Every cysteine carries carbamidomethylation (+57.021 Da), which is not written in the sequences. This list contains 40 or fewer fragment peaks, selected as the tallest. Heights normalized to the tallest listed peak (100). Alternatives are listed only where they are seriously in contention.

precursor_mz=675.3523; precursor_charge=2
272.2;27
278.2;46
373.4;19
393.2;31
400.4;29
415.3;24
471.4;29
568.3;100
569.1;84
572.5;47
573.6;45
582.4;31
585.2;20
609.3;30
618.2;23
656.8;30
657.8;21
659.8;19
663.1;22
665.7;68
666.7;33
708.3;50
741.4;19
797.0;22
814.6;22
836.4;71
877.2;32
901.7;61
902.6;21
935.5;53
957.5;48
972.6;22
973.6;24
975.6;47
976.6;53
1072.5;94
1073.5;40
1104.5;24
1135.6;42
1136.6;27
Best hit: SVEVVKVTDDMK, 99%
Mods: none | Formula: C57H100N14O21S | Monoisotopic mass: 1348.6908 Da | Backbone bonds with an ion: 7 of 11 | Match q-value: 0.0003 | Organism: Oryza sativa | Measured neutral mass: 1348.690 Da
Fragment assignments: y2 (278.2), y3 (393.2), b4 (415.3), y10²⁺ (582.4), y5 (609.3), y6 (708.3), b7 (741.4), y7 (836.4), y8 (935.5), b9 (957.5), b10 (1072.5), b10 isotope (1073.5)

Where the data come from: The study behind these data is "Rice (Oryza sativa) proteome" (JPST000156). Sample from Oryza sativa. The sample: material: undifferentiated cultured cells; extract: tryptic digest. The proteins underwent trypsin digestion. The instrument in this experiment was LTQ Orbitrap. Expect fragment mass errors of up to 0.5 m/z.